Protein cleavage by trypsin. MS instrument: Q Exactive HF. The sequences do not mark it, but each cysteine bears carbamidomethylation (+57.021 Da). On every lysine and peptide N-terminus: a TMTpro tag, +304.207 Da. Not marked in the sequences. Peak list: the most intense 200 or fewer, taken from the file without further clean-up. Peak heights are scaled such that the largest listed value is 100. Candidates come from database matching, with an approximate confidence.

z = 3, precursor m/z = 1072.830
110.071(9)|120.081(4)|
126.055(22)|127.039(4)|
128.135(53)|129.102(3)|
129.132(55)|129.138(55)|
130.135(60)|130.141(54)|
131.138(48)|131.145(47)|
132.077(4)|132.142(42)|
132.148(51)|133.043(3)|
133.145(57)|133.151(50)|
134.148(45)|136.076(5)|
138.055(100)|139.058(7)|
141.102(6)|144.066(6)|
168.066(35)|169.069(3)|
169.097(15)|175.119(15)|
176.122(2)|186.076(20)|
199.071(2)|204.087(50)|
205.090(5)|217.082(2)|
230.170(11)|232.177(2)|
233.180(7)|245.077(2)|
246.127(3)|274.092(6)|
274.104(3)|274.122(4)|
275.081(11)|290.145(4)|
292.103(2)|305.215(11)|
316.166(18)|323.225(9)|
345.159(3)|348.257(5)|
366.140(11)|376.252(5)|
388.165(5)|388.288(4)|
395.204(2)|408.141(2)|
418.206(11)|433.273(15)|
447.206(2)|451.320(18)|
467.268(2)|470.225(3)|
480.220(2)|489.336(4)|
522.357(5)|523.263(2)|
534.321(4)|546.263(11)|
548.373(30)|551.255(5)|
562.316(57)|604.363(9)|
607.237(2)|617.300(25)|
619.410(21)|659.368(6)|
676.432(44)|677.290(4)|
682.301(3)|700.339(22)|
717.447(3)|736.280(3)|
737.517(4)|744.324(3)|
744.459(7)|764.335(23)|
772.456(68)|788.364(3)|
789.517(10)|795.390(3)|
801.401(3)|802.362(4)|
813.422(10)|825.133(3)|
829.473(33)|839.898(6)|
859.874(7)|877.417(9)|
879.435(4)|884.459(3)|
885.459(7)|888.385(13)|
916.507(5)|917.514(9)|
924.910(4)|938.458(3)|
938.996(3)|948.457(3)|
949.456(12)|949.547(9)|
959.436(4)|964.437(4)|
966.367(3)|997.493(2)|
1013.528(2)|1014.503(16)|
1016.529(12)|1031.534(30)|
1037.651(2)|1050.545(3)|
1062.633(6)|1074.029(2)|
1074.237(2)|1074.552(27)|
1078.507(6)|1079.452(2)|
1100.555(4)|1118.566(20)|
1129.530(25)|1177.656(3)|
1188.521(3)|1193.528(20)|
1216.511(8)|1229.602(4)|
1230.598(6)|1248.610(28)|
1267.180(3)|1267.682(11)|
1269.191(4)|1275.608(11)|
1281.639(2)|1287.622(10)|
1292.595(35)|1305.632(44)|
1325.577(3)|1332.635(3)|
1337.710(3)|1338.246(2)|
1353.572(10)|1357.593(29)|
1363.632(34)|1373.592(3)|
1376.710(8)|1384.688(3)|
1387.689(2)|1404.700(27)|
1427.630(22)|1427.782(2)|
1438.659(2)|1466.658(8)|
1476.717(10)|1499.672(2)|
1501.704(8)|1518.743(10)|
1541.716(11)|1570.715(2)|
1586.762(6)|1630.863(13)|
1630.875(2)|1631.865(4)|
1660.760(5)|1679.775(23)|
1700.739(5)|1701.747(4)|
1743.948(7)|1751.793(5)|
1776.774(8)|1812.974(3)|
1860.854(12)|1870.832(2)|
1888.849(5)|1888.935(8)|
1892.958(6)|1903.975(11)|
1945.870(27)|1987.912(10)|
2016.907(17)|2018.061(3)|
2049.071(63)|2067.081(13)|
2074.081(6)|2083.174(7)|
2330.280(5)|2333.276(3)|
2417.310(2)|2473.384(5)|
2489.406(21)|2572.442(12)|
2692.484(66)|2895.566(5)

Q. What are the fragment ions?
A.
175.12	y1
290.15	y2
418.21	y3
546.26	y4
617.30	y5
764.34	y6
877.42	y7
948.46	y8
433.27	b1
562.32	b2
659.37	b3
772.46	b4
829.47	b5
916.51	b6
1031.53	b7
1118.57	b8
700.34	y6-64
813.42	y7-64
884.46	y8-64
1013.53	b7-18
1014.50	b7-17
1100.56	b8-18
1229.60	b9-18
1660.76	b13-17
534.32	a2
744.46	a4
274.10	int. SEG
345.16	int. CLA
388.17	int. NCL
408.14	int. YDE
470.23	int. PLGSD
133.04	imm(C(cam))
136.08	imm(Y)
305.22	intact tag
128.14	tag reporter
129.13	tag reporter
129.14	tag reporter
130.14	tag reporter
130.14	tag reporter
131.14	tag reporter
131.15	tag reporter
132.14	tag reporter
132.15	tag reporter
133.15	tag reporter
133.15	tag reporter
134.15	tag reporter
176.12	y1 isotope

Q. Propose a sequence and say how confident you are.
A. QEPLGSDSEGVNCLAYDEAIM[Oxidation]AQQDR
Estimated probability: 99%

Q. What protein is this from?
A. Ubiquitin thioesterase OTUB1 (Otub1, B2RYG6), residues 11 to 36.